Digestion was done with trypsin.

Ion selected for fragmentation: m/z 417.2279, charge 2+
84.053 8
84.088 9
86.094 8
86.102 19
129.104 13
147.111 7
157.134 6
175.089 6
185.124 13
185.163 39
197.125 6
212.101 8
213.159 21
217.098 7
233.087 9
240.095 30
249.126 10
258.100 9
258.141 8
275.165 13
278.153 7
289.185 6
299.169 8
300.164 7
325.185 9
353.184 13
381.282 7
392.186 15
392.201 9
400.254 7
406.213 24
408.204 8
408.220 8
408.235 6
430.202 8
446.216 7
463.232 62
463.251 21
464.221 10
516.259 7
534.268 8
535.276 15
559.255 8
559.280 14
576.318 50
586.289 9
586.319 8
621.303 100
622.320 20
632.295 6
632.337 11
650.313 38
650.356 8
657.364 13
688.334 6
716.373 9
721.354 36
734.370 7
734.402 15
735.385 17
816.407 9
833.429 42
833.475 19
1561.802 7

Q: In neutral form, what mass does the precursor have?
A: In daltons, 832.441, from (m/z − 1.00728) × 2.

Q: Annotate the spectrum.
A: 147.11 [y1 +K] | 406.21 [y4 +MGA] | 534.27 [y5 +Q] | 621.30 [y6 +S] | 213.16 [b2 +VL] | 559.28 [b5 +SQM] | 258.14 [y3-NH3] | 716.37 [y7-H2O] | 185.16 [a2] | 408.22 [precursor-H2O++] | 86.09 [L/I immonium]

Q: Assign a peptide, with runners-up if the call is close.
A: VLSQMGAK 0.98

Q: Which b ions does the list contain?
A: b2 and b5.